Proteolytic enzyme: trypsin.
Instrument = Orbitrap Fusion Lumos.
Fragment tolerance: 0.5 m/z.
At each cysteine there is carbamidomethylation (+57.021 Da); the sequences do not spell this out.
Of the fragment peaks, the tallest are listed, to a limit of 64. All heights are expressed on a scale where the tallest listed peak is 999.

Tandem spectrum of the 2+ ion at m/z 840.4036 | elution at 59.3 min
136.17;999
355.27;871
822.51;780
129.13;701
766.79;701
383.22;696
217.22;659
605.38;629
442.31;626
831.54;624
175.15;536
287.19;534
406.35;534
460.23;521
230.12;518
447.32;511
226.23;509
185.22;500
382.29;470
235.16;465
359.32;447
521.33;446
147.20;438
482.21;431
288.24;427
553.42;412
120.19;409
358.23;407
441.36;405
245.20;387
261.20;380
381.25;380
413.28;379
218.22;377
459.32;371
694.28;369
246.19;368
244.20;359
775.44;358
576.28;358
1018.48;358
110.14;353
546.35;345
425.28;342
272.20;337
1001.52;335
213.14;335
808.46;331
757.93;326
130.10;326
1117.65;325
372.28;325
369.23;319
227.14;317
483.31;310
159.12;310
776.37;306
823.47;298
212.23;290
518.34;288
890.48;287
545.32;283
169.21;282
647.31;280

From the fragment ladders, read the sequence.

Precursor: m/z 840.4036; charge: 2+; neutral mass: 1678.793 Da.

y series, reading in from the C-terminus, initial value water plus a proton (19.018):
y1 147.20: +128.18 = K/Q
y2 261.20: +114.00 = N
y3 447.32: +186.12 = W
y4 576.28: +128.96 = E
y5 647.31: +71.03 = A
y6 775.44: +128.13 = K/Q
y7 890.48: +115.04 = D
y8 1018.48: +128.00 = K/Q
y9 1117.65: +99.17 = V
MH+ - last y ion: 562.15 = a gap that this step does not resolve

The b series goes from the N-terminus, and its starting value is a proton (1.007):
b2 230.12: +229.11 = a mass that would fit D + N, or K/Q + T
b3 287.19: +57.07 = G

The complement of y 1117.65 lies 275.97 from b 287.19: a mass that would fit E + F, or E + M(+15.99), or L/I + Y

Partial sequence: [gap 229.11]G[gap 275.97]V(K/Q)D(K/Q)AEWN(K/Q).

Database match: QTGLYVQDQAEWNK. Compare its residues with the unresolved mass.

The gap of 229.11 is QT, calculated 229.106.
The gap of 275.97 is LY, calculated 276.147.
The peptide's calculated mass is 1678.795 Da.

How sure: 0.99
Explained peaks:
- 129.13: y1-H2O
- 136.17: immonium Y
- 147.20: y1
- 159.12: immonium W
- 212.23: b2-H2O
- 213.14: b2-NH3
- 230.12: b2
- 261.20: y2
- 287.19: b3
- 382.29: b4-H2O
- 447.32: y3
- 545.32: b5-H2O
- 546.35: b5-NH3
- 576.28: y4
- 647.31: y5
- 775.44: y6
- 831.54: precursor-H2O++
- 890.48: y7
- 1018.48: y8
- 1117.65: y9